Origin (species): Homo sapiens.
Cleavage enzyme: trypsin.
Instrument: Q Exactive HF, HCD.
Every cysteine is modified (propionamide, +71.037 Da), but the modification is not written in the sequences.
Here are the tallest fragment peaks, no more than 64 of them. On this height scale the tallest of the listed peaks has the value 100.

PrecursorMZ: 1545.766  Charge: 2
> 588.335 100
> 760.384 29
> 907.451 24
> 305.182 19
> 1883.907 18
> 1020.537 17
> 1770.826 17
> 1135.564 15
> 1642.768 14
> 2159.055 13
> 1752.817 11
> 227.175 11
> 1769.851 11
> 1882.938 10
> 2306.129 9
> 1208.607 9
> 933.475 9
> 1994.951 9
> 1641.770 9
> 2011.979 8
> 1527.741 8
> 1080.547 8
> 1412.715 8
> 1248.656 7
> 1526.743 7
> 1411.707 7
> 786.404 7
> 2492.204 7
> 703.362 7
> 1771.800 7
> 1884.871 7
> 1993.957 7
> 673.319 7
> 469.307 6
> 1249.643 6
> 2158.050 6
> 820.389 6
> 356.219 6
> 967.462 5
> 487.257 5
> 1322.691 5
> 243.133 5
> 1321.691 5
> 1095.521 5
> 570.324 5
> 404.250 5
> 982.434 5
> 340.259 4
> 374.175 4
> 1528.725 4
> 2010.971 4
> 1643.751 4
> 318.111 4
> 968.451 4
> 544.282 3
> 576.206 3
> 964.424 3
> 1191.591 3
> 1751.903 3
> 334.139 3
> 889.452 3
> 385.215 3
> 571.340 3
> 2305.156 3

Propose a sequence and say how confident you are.
ILLEMGEFFQIQDDYLDLFGDPSVTGK
Certainty: 0.99

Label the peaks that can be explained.
588.335 = y(6) | 760.384 = y(8) | 907.451 = y(9) | 305.182 = y(3) | 1020.537 = y(10) | 1135.564 = y(11) | 1642.768 = y(15) 13C | 2159.055 = y(19) 13C | 1752.817 = y(16)-NH3 | 227.175 = b(2) | 1208.607 = b(10) | 933.475 = b(8) | 1994.951 = y(18)-NH3 13C | 1641.770 = y(15) | 2011.979 = y(18) 13C | 1527.741 = y(14) 13C | 1080.547 = b(9) | 1412.715 = y(13) 13C | 1248.656 = y(12) | 1526.743 = y(14) | 1411.707 = y(13) | 786.404 = b(7) | 703.362 = y(7) | 1993.957 = y(18)-NH3 | 469.307 = b(4) | 2158.050 = y(19) | 356.219 = int(LLE) | 487.257 = int(LLEM) | 1322.691 = b(11) 13C | 243.133 = int(LE) | 1321.691 = b(11) | 570.324 = y(6)-H2O | 404.250 = y(4) | 340.259 = b(3) | 374.175 = int(LEM) | 2010.971 = y(18) | 318.111 = int(EMG) | 1191.591 = b(10)-NH3 | 334.139 = int(GEF) | 889.452 = y(9)-H2O

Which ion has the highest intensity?
Ion y(6) is the peak at m/z 588.335: the last 6 residues (PSVTGK), charge 1+.

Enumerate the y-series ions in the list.
y3, y4, y6, y7, y8, y9, y10, y11, y12, y13, y14, y15, y18 and y19.

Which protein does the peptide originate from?
Farnesyl pyrophosphate synthase (FDPS, P14324), residues 297 to 323.